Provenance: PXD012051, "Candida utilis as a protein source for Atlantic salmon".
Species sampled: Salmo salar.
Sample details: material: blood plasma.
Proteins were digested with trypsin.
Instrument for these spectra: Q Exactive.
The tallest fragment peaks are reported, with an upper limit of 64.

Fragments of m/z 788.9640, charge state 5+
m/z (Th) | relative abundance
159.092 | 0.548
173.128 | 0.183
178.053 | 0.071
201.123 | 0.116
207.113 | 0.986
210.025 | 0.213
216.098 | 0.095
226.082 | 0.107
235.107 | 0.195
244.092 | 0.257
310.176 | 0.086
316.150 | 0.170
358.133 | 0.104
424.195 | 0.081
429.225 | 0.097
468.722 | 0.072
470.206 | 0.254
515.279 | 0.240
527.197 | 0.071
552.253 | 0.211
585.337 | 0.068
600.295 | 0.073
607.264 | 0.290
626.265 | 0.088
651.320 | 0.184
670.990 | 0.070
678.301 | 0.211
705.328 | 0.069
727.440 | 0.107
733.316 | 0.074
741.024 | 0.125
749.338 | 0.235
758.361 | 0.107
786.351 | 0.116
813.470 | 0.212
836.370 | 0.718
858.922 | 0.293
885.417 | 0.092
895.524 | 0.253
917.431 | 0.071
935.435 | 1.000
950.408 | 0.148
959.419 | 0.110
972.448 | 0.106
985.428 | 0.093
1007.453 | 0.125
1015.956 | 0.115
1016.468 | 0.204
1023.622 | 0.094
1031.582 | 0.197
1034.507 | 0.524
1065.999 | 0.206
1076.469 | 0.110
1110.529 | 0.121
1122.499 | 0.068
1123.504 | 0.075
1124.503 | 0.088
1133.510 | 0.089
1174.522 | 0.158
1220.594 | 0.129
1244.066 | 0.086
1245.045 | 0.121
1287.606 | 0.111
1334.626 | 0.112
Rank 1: AYSQAHQVSLNSGYHFC[Carbamidomethyl]GGSLVNENWVVSAAHC[Carbamidomethyl]YK (confidence 0.90)
Modified residues: carbamidomethylation on C17 and carbamidomethylation on C33
Formula: C173H250N50O53S2
Calculated monoisotopic mass: 3939.7846 Da
Error: -0.2 ppm
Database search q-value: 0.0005
Measured neutral mass: 3939.784 Da
Assignments: 310.18 -> y2, 470.21 -> y3, 607.26 -> y4, 678.30 -> y5, 749.34 -> y6, 836.37 -> y7, 935.44 -> y8, 1034.51 -> y9, 1220.59 -> y10, 1334.63 -> y11, 235.11 -> b2, 786.35 -> b7, 885.42 -> b8, 972.45 -> b9, 600.30 -> b11++, 1076.47 -> b20++, 917.43 -> y8-H2O, 1124.50 -> b21-NH3++, 207.11 -> a2, 758.36 -> a7, 173.13 -> int. SL-CO, 201.12 -> int. SL, 216.10 -> int. SQ, 226.08 -> int. NE-H2O, 244.09 -> int. NE, 358.13 -> int. NEN, 424.20 -> int. SQAH, 159.09 -> imm. W